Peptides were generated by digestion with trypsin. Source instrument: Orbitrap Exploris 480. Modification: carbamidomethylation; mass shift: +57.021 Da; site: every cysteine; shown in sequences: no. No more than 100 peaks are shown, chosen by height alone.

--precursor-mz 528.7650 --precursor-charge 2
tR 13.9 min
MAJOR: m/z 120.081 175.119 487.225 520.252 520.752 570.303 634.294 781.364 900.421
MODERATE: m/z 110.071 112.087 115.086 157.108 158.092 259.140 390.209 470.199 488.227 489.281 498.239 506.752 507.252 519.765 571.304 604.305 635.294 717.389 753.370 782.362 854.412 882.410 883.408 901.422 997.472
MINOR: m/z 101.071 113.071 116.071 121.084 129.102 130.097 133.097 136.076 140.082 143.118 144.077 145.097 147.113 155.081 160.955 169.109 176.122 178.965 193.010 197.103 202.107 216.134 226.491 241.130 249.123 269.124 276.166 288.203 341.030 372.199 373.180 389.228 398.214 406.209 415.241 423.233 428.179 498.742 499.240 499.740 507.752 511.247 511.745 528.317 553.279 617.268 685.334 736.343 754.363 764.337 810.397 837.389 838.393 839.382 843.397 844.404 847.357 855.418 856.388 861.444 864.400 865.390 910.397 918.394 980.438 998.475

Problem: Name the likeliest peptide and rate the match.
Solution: RGGTDFFTR (prob. 99%)

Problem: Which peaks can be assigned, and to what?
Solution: 112.087 -> imm(R-NH3); 120.081 -> imm(F); 121.084 -> imm(F) M+1; 157.108 -> y1-H2O; 158.092 -> y1-NH3; 175.119 -> y1; 176.122 -> y1 M+1; 197.103 -> b2-NH3; 249.123 -> internal FT; 259.140 -> y2-NH3; 276.166 -> y2; 372.199 -> b4; 406.209 -> y3-NH3; 423.233 -> y3; 470.199 -> b5-NH3; 487.225 -> b5; 488.227 -> b5 M+1; 520.252 -> parent-NH3++; 520.752 -> parent-NH3++ M+1; 553.279 -> y4-NH3; 570.303 -> y4; 571.304 -> y4 M+1; 617.268 -> b6-NH3; 634.294 -> b6; 635.294 -> b6 M+1; 685.334 -> y5; 753.370 -> a7; 764.337 -> b7-NH3; 781.364 -> b7; 782.362 -> b7 M+1; 843.397 -> y7; 844.404 -> y7 M+1; 854.412 -> a8; 855.418 -> a8 M+1; 864.400 -> b8-H2O; 865.390 -> b8-NH3; 882.410 -> b8; 883.408 -> b8 M+1; 900.421 -> y8; 901.422 -> y8 M+1